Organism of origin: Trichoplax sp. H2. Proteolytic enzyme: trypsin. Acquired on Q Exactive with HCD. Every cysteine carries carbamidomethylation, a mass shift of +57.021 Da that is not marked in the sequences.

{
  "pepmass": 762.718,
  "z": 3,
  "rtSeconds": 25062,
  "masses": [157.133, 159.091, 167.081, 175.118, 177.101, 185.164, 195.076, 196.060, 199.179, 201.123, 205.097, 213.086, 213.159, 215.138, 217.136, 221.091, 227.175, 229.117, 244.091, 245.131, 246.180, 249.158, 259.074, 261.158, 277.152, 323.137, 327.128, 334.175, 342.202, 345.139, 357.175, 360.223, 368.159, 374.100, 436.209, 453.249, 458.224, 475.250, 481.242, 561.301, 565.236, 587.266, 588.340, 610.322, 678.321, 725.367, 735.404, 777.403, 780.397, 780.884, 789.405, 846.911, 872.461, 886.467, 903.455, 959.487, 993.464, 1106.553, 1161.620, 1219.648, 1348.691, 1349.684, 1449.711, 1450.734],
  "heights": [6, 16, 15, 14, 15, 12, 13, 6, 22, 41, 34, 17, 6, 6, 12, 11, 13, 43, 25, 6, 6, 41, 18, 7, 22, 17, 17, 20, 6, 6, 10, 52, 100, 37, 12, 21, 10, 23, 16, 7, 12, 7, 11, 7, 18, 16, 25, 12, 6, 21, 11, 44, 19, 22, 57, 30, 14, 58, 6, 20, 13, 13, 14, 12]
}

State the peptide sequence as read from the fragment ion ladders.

The neutral mass is 2285.132 Da for the 3+ precursor at m/z 762.718.

The y ladder begins at 19.018 (water plus a proton) and is read from the C-terminus:
y2 246.180: +227.162 = tentatively K + V, order unknown
y 360.223: +114.043 = maybe N, or G + G
y 475.250: +115.027 = D
y 588.340: +113.090 = L/I
y 735.404: +147.064 = F
y 872.461: +137.057 = H
y 959.487: +87.026 = S
y 1106.553: +147.066 = F
y 1219.648: +113.095 = L/I
y 1348.691: +129.043 = E
Taking the last y ion from MH+ leaves 937.45 = a stretch of undetermined residues

b ions read from the N-terminal end; the starting point is a proton (1.007):
b2 205.097: +204.090 = tentatively F + G, order unknown
b3 368.159: +163.062 = Y
b4 481.242: +113.083 = L/I

Across the two ladders, b 481.242 to the complement of y 1348.691: 457.21 = a stretch of undetermined residues

Together the steps give [204.090 Da]YL[457.21 Da]ELFSHFLD[114.043 Da][227.162 Da], with each open stretch written as its mass. Any L could be I.

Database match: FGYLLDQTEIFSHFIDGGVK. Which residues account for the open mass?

- FG: calculated 204.090, observed 204.090
- LDQT: calculated 457.217, observed 457.21
- GG: calculated 114.043, observed 114.043
- VK: calculated 227.163, observed 227.162
Its calculated mass is 2285.137 Da, and the precursor gives 2285.132.

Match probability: 99%
Peak identities: 368.159 b3, 1106.553 y10, 903.455 y16(2+), 360.223 y4, 846.911 y15(2+), 229.117 internal LD, 249.158 internal YL-CO, 201.123 internal LD-CO, 205.097 b2, 959.487 y9, 244.091 internal DQ, 735.404 y7, 475.250 y5, 199.179 internal LL-CO, 277.152 internal YL, 453.249 a4, 780.884 y14-NH3(2+), 334.175 internal GYL, 1219.648 y11, 872.461 y8, 327.128 internal DQT-H2O, 725.367 y13(2+), 481.242 b4, 177.101 a2, 1449.711 y13, 227.175 internal LL, 1349.684 y12 iso1, 1348.691 y12, 789.405 y14(2+), 221.091 internal GY, 588.340 y6, 458.224 y5-NH3, 357.175 internal LDQ, 261.158 internal IF, 610.322 y11(2+), 342.202 internal LLD, 780.397 y14-H2O(2+), 345.139 internal DQT, 246.180 y2